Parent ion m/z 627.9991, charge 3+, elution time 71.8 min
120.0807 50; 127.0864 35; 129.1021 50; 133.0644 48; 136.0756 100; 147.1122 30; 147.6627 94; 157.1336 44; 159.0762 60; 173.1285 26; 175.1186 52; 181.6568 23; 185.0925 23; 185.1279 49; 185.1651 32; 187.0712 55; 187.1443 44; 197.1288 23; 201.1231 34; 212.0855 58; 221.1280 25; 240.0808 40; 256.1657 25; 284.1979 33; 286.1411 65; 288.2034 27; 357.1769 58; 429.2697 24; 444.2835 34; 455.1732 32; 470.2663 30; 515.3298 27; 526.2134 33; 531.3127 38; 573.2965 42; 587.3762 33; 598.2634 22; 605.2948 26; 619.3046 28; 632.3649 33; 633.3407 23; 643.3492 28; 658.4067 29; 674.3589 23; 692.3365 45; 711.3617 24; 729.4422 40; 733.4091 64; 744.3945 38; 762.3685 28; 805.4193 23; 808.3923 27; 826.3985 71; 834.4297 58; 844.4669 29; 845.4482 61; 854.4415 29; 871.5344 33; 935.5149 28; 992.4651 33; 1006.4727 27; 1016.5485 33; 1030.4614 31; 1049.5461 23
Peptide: DAVAIVYTNTTTTSPVTK
Assignment confidence: 99%
Alternatives: n/a
Modifications: none; Chemical formula: C82H136N20O30; Error: +1.2 ppm; Matched intensity: 29%; From protein: Probable conserved Mce associated membrane protein (Rv0178, O07422); Residues: 189-206; Species: Mycobacterium tuberculosis; Neutral mass: 1880.975 Da; Order taken from the database: D1-A2, V6-T8, P15-T17
Ions assigned:
  136.08 imm Y
  286.14 b3+
  733.41 y7+
  159.08 a2+
  357.18 b4+
  187.07 b2+
  129.10 y1-H2O+
  531.31 y5+
  444.28 y4+
  284.20 internal VAI
  632.36 y6+
  470.27 b5+
  147.11 y1+
  935.51 y9+
  1049.55 y10+

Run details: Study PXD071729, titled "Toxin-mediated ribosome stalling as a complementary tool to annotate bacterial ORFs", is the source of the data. organism=Mycobacterium tuberculosis H37Rv. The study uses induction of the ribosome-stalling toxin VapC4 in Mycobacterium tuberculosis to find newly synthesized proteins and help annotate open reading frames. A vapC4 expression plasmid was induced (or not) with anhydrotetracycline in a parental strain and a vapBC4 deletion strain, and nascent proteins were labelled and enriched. Protein digestion was performed with trypsin. Measured on Orbitrap Eclipse.